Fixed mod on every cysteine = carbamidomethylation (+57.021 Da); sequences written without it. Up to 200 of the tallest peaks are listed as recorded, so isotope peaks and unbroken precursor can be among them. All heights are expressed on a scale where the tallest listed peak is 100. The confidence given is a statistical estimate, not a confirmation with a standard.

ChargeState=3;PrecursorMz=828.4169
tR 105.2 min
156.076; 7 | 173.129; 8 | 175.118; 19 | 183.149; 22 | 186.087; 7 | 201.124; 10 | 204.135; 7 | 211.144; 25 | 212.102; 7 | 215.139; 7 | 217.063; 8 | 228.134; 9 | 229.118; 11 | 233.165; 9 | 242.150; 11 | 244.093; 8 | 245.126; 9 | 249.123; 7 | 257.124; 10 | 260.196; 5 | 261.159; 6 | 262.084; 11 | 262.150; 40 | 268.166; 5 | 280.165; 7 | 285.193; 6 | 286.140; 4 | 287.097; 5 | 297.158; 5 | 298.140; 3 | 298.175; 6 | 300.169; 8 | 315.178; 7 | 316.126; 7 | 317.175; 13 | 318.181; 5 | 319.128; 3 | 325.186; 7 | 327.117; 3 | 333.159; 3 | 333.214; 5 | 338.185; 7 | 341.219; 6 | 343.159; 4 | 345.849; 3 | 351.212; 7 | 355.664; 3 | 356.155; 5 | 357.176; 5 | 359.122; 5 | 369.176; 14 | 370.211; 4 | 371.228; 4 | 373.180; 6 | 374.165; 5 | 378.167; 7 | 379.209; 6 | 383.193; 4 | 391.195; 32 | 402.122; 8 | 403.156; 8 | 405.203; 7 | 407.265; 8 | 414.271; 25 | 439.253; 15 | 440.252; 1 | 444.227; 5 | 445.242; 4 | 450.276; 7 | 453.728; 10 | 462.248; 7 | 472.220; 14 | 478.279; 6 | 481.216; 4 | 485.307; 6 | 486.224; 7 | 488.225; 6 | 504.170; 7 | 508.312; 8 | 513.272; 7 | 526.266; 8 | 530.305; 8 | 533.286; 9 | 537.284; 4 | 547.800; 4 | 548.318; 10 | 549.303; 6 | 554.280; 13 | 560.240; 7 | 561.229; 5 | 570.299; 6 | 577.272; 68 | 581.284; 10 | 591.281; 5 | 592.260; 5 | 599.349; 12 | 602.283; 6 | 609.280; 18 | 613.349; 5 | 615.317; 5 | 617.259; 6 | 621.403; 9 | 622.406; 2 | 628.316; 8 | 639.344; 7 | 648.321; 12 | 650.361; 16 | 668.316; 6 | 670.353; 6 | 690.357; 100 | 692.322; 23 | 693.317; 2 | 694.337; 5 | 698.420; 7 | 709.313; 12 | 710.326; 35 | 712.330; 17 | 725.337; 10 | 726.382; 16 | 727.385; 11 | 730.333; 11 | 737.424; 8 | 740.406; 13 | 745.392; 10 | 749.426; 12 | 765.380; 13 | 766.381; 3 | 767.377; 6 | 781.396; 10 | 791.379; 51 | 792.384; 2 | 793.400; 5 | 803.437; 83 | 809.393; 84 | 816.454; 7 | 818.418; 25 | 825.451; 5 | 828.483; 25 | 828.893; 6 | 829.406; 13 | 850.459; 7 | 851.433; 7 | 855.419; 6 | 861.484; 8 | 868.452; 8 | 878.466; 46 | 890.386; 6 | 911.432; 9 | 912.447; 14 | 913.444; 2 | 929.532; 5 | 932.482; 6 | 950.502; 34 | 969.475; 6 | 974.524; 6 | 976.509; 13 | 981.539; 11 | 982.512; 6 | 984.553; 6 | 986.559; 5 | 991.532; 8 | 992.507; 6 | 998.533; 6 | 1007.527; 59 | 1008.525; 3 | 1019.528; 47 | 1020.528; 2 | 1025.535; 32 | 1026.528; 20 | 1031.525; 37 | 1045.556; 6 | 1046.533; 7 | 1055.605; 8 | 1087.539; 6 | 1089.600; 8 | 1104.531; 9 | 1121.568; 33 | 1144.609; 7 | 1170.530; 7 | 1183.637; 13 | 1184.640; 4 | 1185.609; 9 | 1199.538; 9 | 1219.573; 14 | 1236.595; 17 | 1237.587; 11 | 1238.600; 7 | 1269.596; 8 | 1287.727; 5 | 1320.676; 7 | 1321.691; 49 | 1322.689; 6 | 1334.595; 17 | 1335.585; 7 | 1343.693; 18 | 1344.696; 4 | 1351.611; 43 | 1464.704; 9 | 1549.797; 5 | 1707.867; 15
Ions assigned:
y1	175.118
y2	262.150
y3	391.195
y4	577.272
y5	690.357
y6	803.437
y7	950.502
y8	1007.527
y9	1121.568
y10	1236.595
y11	1351.611
y12	1464.704
b2	262.084
b4	472.220
b5	609.280
b6	710.326
b6^2	355.664
b7	809.393
b7^2	405.203
b8^2	453.728
b9	1019.528
y2-17	245.126
y3-18	373.180
y3-17	374.165
y4-17	560.240
y10-17	1219.573
y11-17	1334.595
b6-18	692.322
b7-64	745.392
b7-18	791.379
b11-64	1183.637
b11-18^2	615.317
a4	444.227
a5	581.284
a7	781.396
a9	991.532
int TV-28	173.129
int PL-28	183.149
int TV	201.124
int PL	211.144
int NP	212.102
int ID	229.118
int FI-28	233.165
int FI	261.159
int TVP-18	280.165
int DNG	287.097
int TVP	298.175
int LW	300.169
int WE	316.126
int GFI	318.181
int NPL	325.186
int DDNG	402.122
int WES	403.156
int PLID	439.253
int PLHTV	548.318
int PLIDD	554.280
int PLID 13C	440.252
b7-18 13C	792.384
y8 13C	1008.525
b9 13C	1020.528
b11-64 13C	1184.640
Top hit: M(ox)NPLHTVPLIDDNGFILWESR
ID confidence: 99%
Elemental formula: C112H171N29O33S | Backbone bonds with an ion: 18 of 20 | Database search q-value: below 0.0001 | Protein match: GST N-terminal domain-containing protein (g.30810, A0A1B6FNF3) | Residues: 58-78 | Observed mass: 2482.229 Da

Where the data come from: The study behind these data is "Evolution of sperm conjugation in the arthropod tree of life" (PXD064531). The sample: organism: Cuerna striata; material: spermatostyles (pooled from several males); extract: SDS-PAGE gel slice, in-gel tryptic digest; fraction: gel slice 4. For digestion, trypsin was used. The experiment used Orbitrap Fusion Lumos as its mass spectrometer.